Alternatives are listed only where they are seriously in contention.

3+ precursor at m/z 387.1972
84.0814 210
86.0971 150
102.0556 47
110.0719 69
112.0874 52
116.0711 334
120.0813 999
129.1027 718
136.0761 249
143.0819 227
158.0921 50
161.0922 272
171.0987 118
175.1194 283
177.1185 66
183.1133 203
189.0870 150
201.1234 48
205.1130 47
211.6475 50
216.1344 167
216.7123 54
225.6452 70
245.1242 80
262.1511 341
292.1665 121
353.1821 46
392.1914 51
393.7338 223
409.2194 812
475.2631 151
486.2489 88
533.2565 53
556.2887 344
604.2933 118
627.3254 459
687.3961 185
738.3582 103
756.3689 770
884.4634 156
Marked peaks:
  120.0813 imm. F
  409.2194 y3
  756.3689 y6
  627.3254 y5
  556.2887 y4
  262.1511 y2
  175.1194 y1
  161.0922 a2
  84.0814 imm. K-NH3
  216.1344 int. SK
  884.4634 y7
  189.0870 b2
  604.2933 b6
  738.3582 y6-H2O
  486.2489 y8++
  245.1242 y2-NH3
  533.2565 b5
  112.0874 imm. R-NH3
  392.1914 y3-NH3
  158.0921 y1-NH3
  102.0556 imm. E
  205.1130 y3++
Proposed sequence: STSKEAFFSR, confident
Mods: none | Formula: C51H78N14O17 | Monoisotopic mass: 1158.5669 Da | Precursor error: +2.4 ppm | Explained intensity: 65% | Taxon: Homo sapiens | Neutral mass: 1158.570 Da | Order not fixed by the main ion series: S1-T2

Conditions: Organism(s): Homo sapiens. Recorded for this sample: extract: MHC class I immunoprecipitated peptides. Peptides analyzed as is, no protease digest. Tandem mass spectra were obtained on orbitrap.